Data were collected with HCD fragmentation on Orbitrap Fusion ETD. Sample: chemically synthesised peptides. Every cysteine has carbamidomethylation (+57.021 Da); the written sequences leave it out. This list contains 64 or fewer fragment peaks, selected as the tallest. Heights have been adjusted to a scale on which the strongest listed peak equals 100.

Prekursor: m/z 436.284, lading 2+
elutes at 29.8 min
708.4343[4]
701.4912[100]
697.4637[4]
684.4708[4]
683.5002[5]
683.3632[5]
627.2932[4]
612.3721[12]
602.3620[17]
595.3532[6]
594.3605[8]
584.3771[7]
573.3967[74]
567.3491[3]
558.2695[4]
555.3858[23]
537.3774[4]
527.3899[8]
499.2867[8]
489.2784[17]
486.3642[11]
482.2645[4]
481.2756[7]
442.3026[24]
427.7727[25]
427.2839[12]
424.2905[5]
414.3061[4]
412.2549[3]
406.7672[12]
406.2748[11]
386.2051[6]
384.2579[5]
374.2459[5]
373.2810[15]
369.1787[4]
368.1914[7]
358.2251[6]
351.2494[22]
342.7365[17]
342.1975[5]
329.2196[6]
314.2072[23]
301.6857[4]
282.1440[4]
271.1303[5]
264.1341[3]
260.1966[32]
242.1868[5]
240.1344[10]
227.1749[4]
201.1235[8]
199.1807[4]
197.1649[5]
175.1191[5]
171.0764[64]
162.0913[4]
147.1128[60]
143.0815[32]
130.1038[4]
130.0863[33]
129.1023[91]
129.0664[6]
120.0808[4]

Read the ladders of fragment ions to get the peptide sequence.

Precursor record: m/z 436.284 | charge 2+ | neutral mass 870.553 Da.

y ions in order from the C-terminus, measured from water plus a proton (19.018):
y1 147.1128: +128.0950 = K
y2 260.1966: +113.0838 = L/I
y3 373.2810: +113.0844 = L/I
y4 486.3642: +113.0832 = L/I
y5 573.3967: +87.0325 = S
y6 701.4912: +128.0945 = K
MH+ - last y ion: 170.07 = Q with the terminal +42.01

b series, N-terminal end first, starting from the mass of a proton (1.007):
b1 171.0764: +170.0691 = Q with the terminal +42.01
b3 386.2051: +215.1287 = a gap, perhaps K + S
b4 499.2867: +113.0816 = L/I
b5 612.3721: +113.0854 = L/I
Subtract the last b ion from the whole peptide (MH+, less water): 241.18 = a gap, perhaps K + L/I

Peptide match [+42.0106]-QKSLLLK; calc. mass 870.554 Da. Caveat: nothing in these steps tells L from I.

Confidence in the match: 85%
Explained peaks: 129.1023 (y1-H2O+) | 130.0863 (y1-NH3+) | 130.1038 (y1-H2O+ 13C) | 143.0815 (a1+) | 147.1128 (y1+) | 171.0764 (b1+) | 199.1807 (internal LL-CO) | 201.1235 (internal SL) | 227.1749 (internal LL) | 242.1868 (y2-H2O+) | 260.1966 (y2+) | 282.1440 (b2-NH3+) | 314.2072 (internal SLL) | 329.2196 (internal KSL) | 342.7365 (y6-NH3++) | 351.2494 (y6++) | 368.1914 (b3-H2O+) | 369.1787 (b3-NH3+) | 373.2810 (y3+) | 386.2051 (b3+) | 427.7727 (precursor-NH3++) | 442.3026 (internal KSLL) | 481.2756 (b4-H2O+) | 482.2645 (b4-NH3+) | 486.3642 (y4+) | 499.2867 (b4+) | 555.3858 (y5-H2O+) | 573.3967 (y5+) | 584.3771 (a5+) | 594.3605 (b5-H2O+) | 612.3721 (b5+) | 684.4708 (y6-NH3+) | 701.4912 (y6+) | 708.4343 (b6-NH3+)